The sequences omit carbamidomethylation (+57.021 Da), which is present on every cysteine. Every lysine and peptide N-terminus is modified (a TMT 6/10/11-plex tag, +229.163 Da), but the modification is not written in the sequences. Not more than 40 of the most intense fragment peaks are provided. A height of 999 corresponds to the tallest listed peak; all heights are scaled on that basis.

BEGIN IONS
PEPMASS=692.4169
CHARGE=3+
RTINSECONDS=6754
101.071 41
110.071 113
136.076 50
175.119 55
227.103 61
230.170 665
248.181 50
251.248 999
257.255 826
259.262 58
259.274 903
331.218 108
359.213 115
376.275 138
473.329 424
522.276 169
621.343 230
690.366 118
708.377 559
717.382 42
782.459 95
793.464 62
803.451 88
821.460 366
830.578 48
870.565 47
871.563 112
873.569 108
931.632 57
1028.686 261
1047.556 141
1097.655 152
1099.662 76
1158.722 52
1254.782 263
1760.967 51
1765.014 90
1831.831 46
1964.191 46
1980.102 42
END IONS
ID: EYVSLPEPTKPK [very strong]
Modifications: only the fixed ones | Chemical formula: C88[13C]12H162N17[15N]3O26 | Calculated mass: 2074.2283 Da | Cleavages seen: 9 of 11 | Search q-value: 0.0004 | Measured neutral mass: 2074.229 Da | Residues the ladder does not order: P6-E7, T9-K10
Identified fragments: 136.076 = Y immonium, 230.170 = whole tag, 331.218 = a1, 359.213 = b1, 376.275 = y1, 473.329 = y2, 522.276 = b2, 621.343 = b3, 690.366 = b4-H2O, 708.377 = b4, 782.459 = internal PEPTK, 793.464 = a5, 803.451 = b5-H2O, 821.460 = b5, 931.632 = y4, 1028.686 = y5, 1047.556 = b7, 1254.782 = y7

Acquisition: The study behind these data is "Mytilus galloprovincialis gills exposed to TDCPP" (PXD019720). Organism of origin: Mytilus galloprovincialis. Conditions of this sample: run type: fraction series; material: gills; mixed conditions: control, solvent control (acetone) and TDCPP 10 µg/L at 7 and 28 days; extract: high pH reversed-phase peptide fraction; fraction: fraction 5. The proteins had been digested by trypsin. Acquisition was done on LTQ Orbitrap Elite.